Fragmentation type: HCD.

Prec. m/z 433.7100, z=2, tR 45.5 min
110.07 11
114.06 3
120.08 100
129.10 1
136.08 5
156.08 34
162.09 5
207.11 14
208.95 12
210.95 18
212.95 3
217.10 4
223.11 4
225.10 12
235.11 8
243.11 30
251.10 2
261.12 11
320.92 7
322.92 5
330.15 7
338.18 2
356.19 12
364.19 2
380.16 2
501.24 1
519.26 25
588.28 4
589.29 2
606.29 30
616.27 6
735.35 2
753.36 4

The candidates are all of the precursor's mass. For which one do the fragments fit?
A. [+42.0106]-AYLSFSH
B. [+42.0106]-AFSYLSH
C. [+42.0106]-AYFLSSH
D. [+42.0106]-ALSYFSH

Answer: B, [+42.0106]-AFSYLSH. How many b and y ions match? 4 for A, 8 for B, 5 for C and 4 for D.

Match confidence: 90%
Fragment annotation: 156.08 is y1 | 243.11 is y2 | 356.19 is y3 | 519.26 is y4 | 606.29 is y5 | 753.36 is y6 | 114.06 is b1 | 261.12 is b2 | 225.10 is y2-H2O | 338.18 is y3-H2O | 501.24 is y4-H2O | 588.28 is y5-H2O | 735.35 is y6-H2O | 330.15 is b3-H2O | 207.11 is int. FS-CO | 217.10 is int. FS-H2O | 223.11 is int. SY-CO | 235.11 is int. FS | 251.10 is int. SY | 364.19 is int. SYL | 110.07 is imm. H | 120.08 is imm. F | 136.08 is imm. Y